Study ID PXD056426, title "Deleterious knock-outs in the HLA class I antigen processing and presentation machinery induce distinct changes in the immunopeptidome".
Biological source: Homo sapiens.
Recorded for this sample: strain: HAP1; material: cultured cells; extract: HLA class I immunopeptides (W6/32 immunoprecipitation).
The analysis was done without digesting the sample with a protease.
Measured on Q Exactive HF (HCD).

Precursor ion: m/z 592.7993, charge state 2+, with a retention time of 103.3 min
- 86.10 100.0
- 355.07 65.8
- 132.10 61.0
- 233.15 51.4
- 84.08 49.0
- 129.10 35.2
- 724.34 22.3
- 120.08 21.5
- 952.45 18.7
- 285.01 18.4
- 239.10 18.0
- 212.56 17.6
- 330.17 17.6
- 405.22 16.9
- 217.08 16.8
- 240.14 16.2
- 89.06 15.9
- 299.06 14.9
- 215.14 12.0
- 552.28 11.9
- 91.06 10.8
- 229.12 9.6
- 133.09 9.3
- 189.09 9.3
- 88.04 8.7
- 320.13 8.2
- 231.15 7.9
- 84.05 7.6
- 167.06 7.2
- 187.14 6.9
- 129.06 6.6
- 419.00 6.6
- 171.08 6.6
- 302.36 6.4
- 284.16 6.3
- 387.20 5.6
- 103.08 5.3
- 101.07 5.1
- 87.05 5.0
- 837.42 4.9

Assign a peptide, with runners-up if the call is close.
KEFFGDLDTL, 0.99

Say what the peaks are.
imm E-H2O: 84.05
imm K-NH3: 84.08
imm L/I: 86.10
imm D: 88.04
imm F: 120.08
y1+: 132.10
internal DT-CO: 189.09
y2-H2O+: 215.14
internal DT: 217.08
internal DL: 229.12
y2+: 233.15
b2-H2O+: 240.14
internal FGD: 320.13
y3-H2O+: 330.17
b3-H2O+: 387.20
b3+: 405.22
b4+: 552.28
b6+: 724.34
b7+: 837.42
b8+: 952.45

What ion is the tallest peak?
The m/z 86.10 peak is imm L/I, meaning the immonium ion of leucine or isoleucine.

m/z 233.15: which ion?
The signal at m/z 233.15 is annotated y2+: the last 2 residues (TL), charge 1+.

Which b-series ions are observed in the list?
b3, b4, b6, b7 and b8.